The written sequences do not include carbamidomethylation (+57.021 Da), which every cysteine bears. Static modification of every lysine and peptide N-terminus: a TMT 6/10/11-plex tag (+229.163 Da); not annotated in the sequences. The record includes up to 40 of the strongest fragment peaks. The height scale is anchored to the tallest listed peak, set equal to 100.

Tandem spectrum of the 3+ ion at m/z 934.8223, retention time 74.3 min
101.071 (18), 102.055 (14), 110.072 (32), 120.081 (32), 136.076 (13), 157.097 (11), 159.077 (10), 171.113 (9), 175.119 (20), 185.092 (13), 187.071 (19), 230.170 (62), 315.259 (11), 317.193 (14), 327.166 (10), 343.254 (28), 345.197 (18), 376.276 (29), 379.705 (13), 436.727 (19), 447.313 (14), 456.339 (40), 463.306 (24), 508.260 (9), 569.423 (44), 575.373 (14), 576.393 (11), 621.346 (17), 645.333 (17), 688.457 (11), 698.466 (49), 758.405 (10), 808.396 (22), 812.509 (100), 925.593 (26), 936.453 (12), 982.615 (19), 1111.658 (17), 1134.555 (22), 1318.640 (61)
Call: ILLENLGEASSQPSPTQYAQEAAR (almost certain)
Mods: only the fixed ones; Molecular formula: C118[13C]4H197N32[15N]O42; Theoretical neutral mass: 2801.4398 Da; Precursor error: +1.9 ppm; Share of listed intensity explained: 73%; Cleavages seen: 15 of 23; Organism: Mus musculus; Neutral mass: 2801.445 Da; Residues whose order the peaks leave open: A9-Q12, P13-S14, P15-T16, A19-E21
Ions assigned: 101.07 [Imm-Q], 102.06 [Imm-E], 136.08 [Imm-Y], 157.10 [PS-CO internal], 159.08 [AS internal], 171.11 [LG internal], 175.12 [y1], 185.09 [PS internal], 187.07 [GE internal], 230.17 [cleaved tag], 315.26 [a1], 317.19 [y3], 327.17 [PTQ internal], 343.25 [b1], 456.34 [b2], 569.42 [b3], 645.33 [y6], 698.47 [b4], 808.40 [y7], 812.51 [b5], 925.59 [b6], 936.45 [y8], 982.62 [b7], 1111.66 [b8], 1134.56 [y10], 1318.64 [y12]

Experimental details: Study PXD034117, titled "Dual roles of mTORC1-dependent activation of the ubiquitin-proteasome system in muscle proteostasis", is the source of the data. Sample species: Mus musculus. Proteolysis was carried out with trypsin. The experiment used Q Exactive HF as its mass spectrometer.